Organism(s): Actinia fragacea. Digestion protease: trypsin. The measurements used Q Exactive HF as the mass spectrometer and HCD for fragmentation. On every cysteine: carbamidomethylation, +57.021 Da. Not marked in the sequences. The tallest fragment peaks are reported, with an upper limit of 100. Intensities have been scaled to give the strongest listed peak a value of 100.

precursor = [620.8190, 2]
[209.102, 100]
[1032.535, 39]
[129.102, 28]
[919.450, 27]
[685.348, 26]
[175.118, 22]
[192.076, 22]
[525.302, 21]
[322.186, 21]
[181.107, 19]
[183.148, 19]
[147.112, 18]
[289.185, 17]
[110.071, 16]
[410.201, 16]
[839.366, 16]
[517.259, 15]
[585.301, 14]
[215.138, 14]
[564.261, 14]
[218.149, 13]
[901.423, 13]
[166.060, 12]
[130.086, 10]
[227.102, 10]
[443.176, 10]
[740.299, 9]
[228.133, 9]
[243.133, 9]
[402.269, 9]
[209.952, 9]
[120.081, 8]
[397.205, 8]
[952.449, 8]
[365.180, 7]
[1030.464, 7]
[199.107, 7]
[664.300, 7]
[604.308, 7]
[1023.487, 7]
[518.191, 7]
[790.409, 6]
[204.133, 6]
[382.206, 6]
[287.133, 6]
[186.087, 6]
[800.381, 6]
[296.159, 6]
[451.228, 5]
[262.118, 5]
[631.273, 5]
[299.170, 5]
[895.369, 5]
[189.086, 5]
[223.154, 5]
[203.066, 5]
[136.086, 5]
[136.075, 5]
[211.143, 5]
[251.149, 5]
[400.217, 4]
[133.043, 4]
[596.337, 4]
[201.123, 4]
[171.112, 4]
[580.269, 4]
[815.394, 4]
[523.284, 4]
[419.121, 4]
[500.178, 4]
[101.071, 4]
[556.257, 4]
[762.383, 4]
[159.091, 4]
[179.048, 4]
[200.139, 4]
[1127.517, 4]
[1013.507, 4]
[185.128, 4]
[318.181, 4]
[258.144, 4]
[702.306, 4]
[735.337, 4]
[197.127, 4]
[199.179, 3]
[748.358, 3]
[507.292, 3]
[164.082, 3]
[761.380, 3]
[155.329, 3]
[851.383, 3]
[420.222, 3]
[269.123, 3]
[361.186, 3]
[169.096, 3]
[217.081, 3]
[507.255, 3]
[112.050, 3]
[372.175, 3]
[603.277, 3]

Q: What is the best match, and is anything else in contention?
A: {"AHIEECVIAAK": "very strong"}

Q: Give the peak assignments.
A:
110.07: imm. H
129.10: y1-H2O
130.09: y1-NH3
133.04: imm. C(cam)
147.11: y1
181.11: a2
200.14: y2-H2O
201.12: y2-NH3
209.10: b2
218.15: y2
289.19: y3
322.19: b3
372.18: internal IEE
402.27: y4
419.12: internal EEC
451.23: b4
518.19: internal EECV
580.27: b5
585.30: y10++
740.30: b6
790.41: y7
839.37: b7
919.45: y8
952.45: b8
1023.49: b9
1032.54: y9

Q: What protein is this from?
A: Pyruvate dehydrogenase E1 component subunit alpha (LOC116294308, A0A6P8HRK4, Actinia tenebrosa), residues 347 to 357.

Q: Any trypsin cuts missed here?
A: Missed sites: 0.

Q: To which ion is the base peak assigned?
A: For m/z 209.102, the assignment is b2: the first 2 residues (AH), charge 1+.